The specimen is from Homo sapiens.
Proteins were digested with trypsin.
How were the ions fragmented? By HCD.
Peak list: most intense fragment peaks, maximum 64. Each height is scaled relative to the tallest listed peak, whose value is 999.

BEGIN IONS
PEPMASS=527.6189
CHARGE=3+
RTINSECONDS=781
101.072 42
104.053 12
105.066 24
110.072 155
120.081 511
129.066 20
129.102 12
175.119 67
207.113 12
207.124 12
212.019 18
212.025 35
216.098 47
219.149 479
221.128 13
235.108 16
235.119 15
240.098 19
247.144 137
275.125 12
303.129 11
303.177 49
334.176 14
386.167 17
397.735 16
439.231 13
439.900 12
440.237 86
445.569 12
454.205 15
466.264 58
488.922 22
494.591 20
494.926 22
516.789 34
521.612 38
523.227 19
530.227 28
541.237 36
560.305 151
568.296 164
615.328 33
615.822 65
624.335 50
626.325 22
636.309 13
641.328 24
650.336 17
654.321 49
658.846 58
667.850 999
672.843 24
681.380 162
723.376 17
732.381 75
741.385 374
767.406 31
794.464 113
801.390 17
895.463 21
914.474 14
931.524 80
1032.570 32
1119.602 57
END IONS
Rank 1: VFSQSTHLIQHQR (strong, 90%)
Molecular formula: C69H109N23O20
Monoisotopic mass: 1579.8219 Da
Error: +8.2 ppm
Bonds covered: 12 of 12
Taxon: Homo sapiens
Residues the ladder does not order: none
Peak labels:
m/z 101.07: Imm-Q
m/z 110.07: Imm-H
m/z 120.08: Imm-F
m/z 175.12: y1
m/z 207.11: internal FS-CO
m/z 216.10: internal SQ
m/z 219.15: a2
m/z 235.11: internal FS
m/z 247.14: b2
m/z 303.13: internal SQS
m/z 303.18: y2
m/z 334.18: b3
m/z 397.74: y6^2
m/z 439.23: internal STHL
m/z 440.24: y3
m/z 445.57: y11^3
m/z 454.21: internal QSTH
m/z 466.26: y7^2
m/z 494.59: y12^3
m/z 494.93: y12^3+i
m/z 516.79: y8^2
m/z 521.61: prec-H2O^3
m/z 560.31: y9^2
m/z 568.30: y4
m/z 615.33: y10-H2O^2
m/z 615.82: y10-NH3^2
m/z 624.34: y10^2
m/z 658.85: y11-H2O^2
m/z 667.85: y11^2
m/z 681.38: y5
m/z 732.38: y12-H2O^2
m/z 741.39: y12^2
m/z 794.46: y6
m/z 931.52: y7
m/z 1032.57: y8
m/z 1119.60: y9